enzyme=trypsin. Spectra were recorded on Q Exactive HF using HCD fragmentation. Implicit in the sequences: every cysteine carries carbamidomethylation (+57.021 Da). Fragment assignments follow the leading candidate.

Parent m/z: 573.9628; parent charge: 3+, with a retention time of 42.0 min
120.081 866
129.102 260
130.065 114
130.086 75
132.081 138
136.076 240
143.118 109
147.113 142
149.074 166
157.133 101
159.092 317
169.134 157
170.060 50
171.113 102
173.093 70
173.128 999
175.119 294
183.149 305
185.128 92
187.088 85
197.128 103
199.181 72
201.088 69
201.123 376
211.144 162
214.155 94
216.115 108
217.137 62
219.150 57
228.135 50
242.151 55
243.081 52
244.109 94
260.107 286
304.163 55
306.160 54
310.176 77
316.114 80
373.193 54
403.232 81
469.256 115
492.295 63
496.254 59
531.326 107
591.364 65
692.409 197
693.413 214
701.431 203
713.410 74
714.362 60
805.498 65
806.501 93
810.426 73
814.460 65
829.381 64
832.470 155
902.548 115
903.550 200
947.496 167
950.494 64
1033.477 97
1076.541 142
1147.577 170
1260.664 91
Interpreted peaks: 173.128 -> a2+, 201.123 -> b2+, 175.119 -> y1+, 701.431 -> y6+, 1147.577 -> y10+, 947.496 -> y8+, 832.470 -> y7+, 1076.541 -> y9+, 531.326 -> y4+, 1260.664 -> y11+, 403.232 -> y3+, 316.114 -> internal AED, 814.460 -> y7-H2O+, 304.163 -> y2+, 373.193 -> internal LMQ
Proposed sequence: SLMQLAEDMGIKVER
Posterior probability: 99%
Chemical formula: C72H126N20O24S2 | Calculated monoisotopic mass: 1718.8695 Da | Precursor error: -1.7 ppm | Explained intensity: 32% | Bonds covered: 11 of 14 | Stretches of unproven order: S1-L2, M3-Q4, G10-I11